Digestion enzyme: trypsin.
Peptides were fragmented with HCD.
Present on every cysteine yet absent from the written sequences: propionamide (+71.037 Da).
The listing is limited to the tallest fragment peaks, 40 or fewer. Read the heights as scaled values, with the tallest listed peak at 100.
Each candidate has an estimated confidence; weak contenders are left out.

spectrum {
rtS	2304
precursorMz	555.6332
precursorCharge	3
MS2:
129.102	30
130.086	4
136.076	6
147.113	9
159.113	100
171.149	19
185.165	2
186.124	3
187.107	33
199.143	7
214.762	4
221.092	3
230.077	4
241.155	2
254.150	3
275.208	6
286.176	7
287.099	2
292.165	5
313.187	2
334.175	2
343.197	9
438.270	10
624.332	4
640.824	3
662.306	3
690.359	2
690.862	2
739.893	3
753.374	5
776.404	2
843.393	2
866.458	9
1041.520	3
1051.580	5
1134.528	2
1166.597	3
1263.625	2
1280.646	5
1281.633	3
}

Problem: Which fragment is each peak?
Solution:
147.113: y1+
275.208: y2+
438.270: y3+
624.332: y5+
753.374: y6+
866.458: y7+
1051.580: y9+
1166.597: y10+
1280.646: y11+
640.824: y11++
690.359: y12++
739.893: y13++
187.107: b2+
286.176: b3+
129.102: y1-H2O+
130.086: y1-NH3+
1263.625: y11-NH3+
159.113: a2+
171.149: int VV-CO
186.124: int GK
199.143: int VV
230.077: int ND
287.099: int NDG
292.165: int YK
313.187: int VVN
136.076: imm. Y
690.862: y12++ 13C

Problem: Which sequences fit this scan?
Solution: SVVVNDGKLEADYKK
Match confidence: 99%

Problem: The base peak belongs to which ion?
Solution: The peak at m/z 159.113 is assigned to a2+, which represents the first 2 residues (SV), charge 1+, minus CO.